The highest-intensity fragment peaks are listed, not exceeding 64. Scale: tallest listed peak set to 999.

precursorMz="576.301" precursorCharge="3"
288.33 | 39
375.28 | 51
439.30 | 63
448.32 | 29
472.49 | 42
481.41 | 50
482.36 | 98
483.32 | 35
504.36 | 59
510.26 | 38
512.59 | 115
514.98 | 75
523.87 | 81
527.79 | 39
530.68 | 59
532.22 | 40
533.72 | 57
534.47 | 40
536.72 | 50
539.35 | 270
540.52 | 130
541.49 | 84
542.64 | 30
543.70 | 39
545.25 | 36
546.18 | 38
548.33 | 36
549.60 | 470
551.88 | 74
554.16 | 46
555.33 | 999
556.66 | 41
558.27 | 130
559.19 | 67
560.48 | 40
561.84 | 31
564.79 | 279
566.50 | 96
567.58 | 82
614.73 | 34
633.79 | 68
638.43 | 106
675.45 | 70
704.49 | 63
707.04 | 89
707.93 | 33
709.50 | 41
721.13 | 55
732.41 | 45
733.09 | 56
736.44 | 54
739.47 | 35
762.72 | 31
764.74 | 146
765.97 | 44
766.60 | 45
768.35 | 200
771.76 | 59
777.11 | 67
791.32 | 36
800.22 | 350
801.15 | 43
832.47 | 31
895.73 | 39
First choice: KADM(ox)LEKEQVGH(cam)IR
Confidence in the match: 75%
Not ruled out: another sequence or form, probability 25%
Annotated peaks: 482.36: y3 | 483.32: y3 M+1 | 512.59: y8++ | 539.35: y4 | 540.52: y4 M+1 | 558.27: b5-NH3 | 638.43: y5 | 704.49: b6 | 707.04: y11++ | 764.74: y12++ | 766.60: y6 | 768.35: b13-H2O++ or b13-NH3++ | 800.22: y13++ | 832.47: b7

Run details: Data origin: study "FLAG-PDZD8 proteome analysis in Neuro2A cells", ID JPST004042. Sample from Mus musculus. Sample details: strain: Neuro2A; material: cells; extract: anti-FLAG immunoprecipitate, SDS-PAGE separated. The protease used was trypsin. These spectra were measured on LTQ Orbitrap. Fragment m/z values are accurate only to about 0.5.